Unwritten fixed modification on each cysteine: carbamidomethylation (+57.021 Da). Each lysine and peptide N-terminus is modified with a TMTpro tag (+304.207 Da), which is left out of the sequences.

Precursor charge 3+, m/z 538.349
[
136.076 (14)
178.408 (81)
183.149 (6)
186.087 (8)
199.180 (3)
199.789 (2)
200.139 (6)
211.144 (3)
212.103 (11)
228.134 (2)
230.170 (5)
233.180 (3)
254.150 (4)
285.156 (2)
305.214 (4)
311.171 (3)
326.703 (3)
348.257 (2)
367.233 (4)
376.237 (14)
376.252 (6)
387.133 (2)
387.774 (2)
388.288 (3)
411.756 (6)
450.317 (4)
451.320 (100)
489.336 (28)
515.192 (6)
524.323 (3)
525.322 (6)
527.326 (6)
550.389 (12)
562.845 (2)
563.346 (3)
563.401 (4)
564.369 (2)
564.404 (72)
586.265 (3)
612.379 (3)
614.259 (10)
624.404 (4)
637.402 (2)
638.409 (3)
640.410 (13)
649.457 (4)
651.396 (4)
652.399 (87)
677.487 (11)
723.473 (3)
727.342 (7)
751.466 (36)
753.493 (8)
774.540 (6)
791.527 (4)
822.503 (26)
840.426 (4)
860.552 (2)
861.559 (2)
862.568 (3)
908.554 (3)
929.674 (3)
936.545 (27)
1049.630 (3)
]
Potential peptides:
#1 ALYVANLIK | very strong, 99%
Molecular formula: C64[13C]14H131N13[15N]4O18
Intensity explained: 62%
Backbone bonds with an ion: 8 of 8
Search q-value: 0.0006
Species: Homo sapiens
Observed mass: 1612.025 Da
Annotation: 451.320 (y1); 652.399 (b3); 564.404 (y2); 751.466 (b4); 489.336 (b2); 936.545 (b6); 822.503 (b5); 136.076 (imm. Y); 677.487 (y3); 186.087 (int AN); 376.252 (b1); 200.139 (int NL-CO); 305.214 (cleaved tag); 791.527 (y4); 624.404 (a3); 908.554 (a6); 723.473 (a4); 1049.630 (b7); 862.568 (y5); 285.156 (int VAN); 228.134 (int NL); 348.257 (a1)

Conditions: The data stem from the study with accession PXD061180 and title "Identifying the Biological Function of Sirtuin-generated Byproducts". Sample species: Homo sapiens. Sample details: strain: HCT116; material: cell lysate; extract: soluble fraction after 48-58 °C heat gradient; multiplexed treatments: water control, O-acetyl-ADP-ribose, ADP-ribose, nicotinamide, NAD, AMP (1 mM each). Enzyme: trypsin. Note that the data were acquired on Orbitrap Fusion Lumos with HCD fragmentation.